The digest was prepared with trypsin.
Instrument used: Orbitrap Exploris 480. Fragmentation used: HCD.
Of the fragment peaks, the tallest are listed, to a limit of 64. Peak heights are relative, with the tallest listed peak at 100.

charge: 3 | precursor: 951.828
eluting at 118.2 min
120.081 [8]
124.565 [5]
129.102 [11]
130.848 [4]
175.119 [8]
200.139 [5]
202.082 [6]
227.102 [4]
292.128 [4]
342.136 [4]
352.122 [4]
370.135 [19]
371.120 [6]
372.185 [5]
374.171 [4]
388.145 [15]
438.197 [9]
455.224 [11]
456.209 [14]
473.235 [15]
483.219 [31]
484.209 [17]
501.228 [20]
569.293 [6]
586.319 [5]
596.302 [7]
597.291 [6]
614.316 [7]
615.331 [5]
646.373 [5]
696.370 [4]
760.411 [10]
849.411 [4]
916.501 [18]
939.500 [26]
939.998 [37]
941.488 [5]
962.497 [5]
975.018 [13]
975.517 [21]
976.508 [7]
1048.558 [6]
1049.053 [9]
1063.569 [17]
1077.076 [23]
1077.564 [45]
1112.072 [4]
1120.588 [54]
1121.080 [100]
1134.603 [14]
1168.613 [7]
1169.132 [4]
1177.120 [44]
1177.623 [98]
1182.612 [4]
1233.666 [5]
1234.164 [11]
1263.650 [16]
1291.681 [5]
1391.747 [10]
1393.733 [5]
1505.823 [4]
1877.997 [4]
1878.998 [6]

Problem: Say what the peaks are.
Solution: 120.081 (imm(F)), 175.119 (y1), 202.082 (int(SN)), 227.102 (int(PE)), 292.128 (int(SGF)), 370.135 (b4-H2O), 371.120 (b4-NH3), 372.185 (int(GSNI)), 374.171 (int(PEF)), 388.145 (b4), 473.235 (a5), 483.219 (b5-H2O), 484.209 (b5-NH3), 501.228 (b5), 586.319 (a6), 596.302 (b6-H2O), 597.291 (b6-NH3), 614.316 (b6), 646.373 (y5), 696.370 (y12++), 760.411 (y6), 916.501 (y8), 939.500 (y16++), 939.998 (y16++ isotope), 975.018 (y17++), 975.517 (y17++ isotope), 1048.558 (y18++), 1049.053 (y18++ isotope), 1063.569 (y9), 1077.076 (y19++), 1112.072 (y20-NH3++), 1120.588 (y20++), 1134.603 (y10), 1168.613 (y21-NH3++), 1177.120 (y21++), 1177.623 (y21++ isotope), 1233.666 (y22++), 1234.164 (y22++ isotope), 1263.650 (y11), 1391.747 (y12), 1877.997 (y16), 1878.998 (y16 isotope)

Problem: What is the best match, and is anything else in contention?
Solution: EGSNILSGFAPEFLKEAFGVNMQIVR (near certain, 99%)

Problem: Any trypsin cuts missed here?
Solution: Missed cleavages: 1; C-terminal to K15.

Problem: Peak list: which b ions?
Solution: b4, b5 and b6.

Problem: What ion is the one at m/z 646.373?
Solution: Peak at m/z 646.373, assigned y5: the last 5 residues (MQIVR), charge 1+.